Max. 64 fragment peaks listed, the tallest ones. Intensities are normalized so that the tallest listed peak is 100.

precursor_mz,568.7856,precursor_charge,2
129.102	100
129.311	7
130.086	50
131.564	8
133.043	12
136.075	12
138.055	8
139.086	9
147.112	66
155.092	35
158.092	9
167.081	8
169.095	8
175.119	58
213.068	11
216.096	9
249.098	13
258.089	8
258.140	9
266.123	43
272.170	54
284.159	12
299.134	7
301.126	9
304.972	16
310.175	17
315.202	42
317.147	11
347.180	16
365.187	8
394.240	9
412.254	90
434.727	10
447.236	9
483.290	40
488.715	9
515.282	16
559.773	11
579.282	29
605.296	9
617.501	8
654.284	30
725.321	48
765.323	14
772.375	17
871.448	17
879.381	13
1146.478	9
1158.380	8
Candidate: HQVSSDAPPAK - very high, 99%
Modifications: none
Chemical formula: C48H77N15O17
Theoretical neutral mass: 1135.5622 Da
Mass error: -4.9 ppm
Intensity explained: 57%
Bonds covered: 6 of 10
Protein's organism: Mus musculus
Neutral mass: 1135.557 Da
Order taken from the database: H1-Q2, S4-D6, P9-A10
Fragment annotation:
129.102	100 = y1-H2O+
129.311	7 = ?
130.086	50 = y1-NH3+
131.564	8 = ?
133.043	12 = ?
136.075	12 = ?
138.055	8 = ?
139.086	9 = ?
147.112	66 = y1+
155.092	35 = ?
158.092	9 = ?
167.081	8 = ?
169.095	8 = internal AP
175.119	58 = ?
213.068	11 = ?
216.096	9 = ?
249.098	13 = b2-NH3+
258.089	8 = ?
258.140	9 = ?
266.123	43 = b2+
272.170	54 = ?
284.159	12 = ?
299.134	7 = ?
301.126	9 = ?
304.972	16 = ?
310.175	17 = ?
315.202	42 = y3+
317.147	11 = ?
347.180	16 = b3-H2O+
365.187	8 = b3+
394.240	9 = y4-H2O+
412.254	90 = y4+
434.727	10 = ?
447.236	9 = ?
483.290	40 = y5+
488.715	9 = ?
515.282	16 = ?
559.773	11 = p-H2O++
579.282	29 = ?
605.296	9 = ?
617.501	8 = ?
654.284	30 = b6+
725.321	48 = b7+
765.323	14 = ?
772.375	17 = y8+
871.448	17 = y9+
879.381	13 = ?
1146.478	9 = ?
1158.380	8 = ?

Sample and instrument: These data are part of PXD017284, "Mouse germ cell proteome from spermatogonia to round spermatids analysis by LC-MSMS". The analysed material came from Mus musculus. The sample: material: male germ cells; time: round spermatids; fraction: fraction 1. Proteolysis: trypsin. Spectra were recorded on Q Exactive HF using HCD fragmentation.